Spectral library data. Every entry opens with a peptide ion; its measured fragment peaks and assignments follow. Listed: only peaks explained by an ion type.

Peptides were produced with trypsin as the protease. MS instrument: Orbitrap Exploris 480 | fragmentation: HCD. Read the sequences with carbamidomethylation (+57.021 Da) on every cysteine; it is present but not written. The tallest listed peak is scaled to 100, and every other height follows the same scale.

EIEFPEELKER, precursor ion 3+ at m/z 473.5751
102.05 25 a1
120.08 60 immonium F
175.12 11 y1
199.11 7 internal PE-28
215.14 32 a2
225.12 11 b2-18
227.10 9 internal PE
243.13 6 b2
354.17 6 b3-18
450.74 100 y7(2+)
524.28 20 y8(2+)
545.34 9 y4
579.79 14 y9-18(2+)
803.43 17 y6
900.48 22 y7
ID confidence: near certain, 99%

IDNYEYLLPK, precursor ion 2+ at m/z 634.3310
129.10 82 y1-18
130.09 22 y1-17
136.08 88 immonium Y
147.11 55 y1
201.12 51 a2
229.12 48 b2
244.16 100 y2
357.25 27 y3
762.44 39 y6
925.50 25 y7
1039.55 43 y8
1154.57 59 y9
ID confidence: near certain, 99%

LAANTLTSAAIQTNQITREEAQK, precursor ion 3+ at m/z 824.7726
129.10 11 y1-18
147.11 10 y1
157.13 32 a2
185.13 46 b2
256.16 10 b3
287.14 9 internal ANT
779.91 9 y13(2+)
815.43 22 y14(2+)
819.10 10 precursor-17(3+)
850.95 19 y15(2+)
894.47 42 y16(2+)
936.48 9 y17-17(2+)
944.99 100 y17(2+)
1001.53 50 y18(2+)
1052.06 30 y19(2+)
1100.57 13 y20-17(2+)
1109.08 21 y20(2+)
1136.08 10 y21-17(2+)
1144.60 28 y21(2+)
1180.12 9 y22(2+)
1445.73 11 y12
ID confidence: near certain, 99%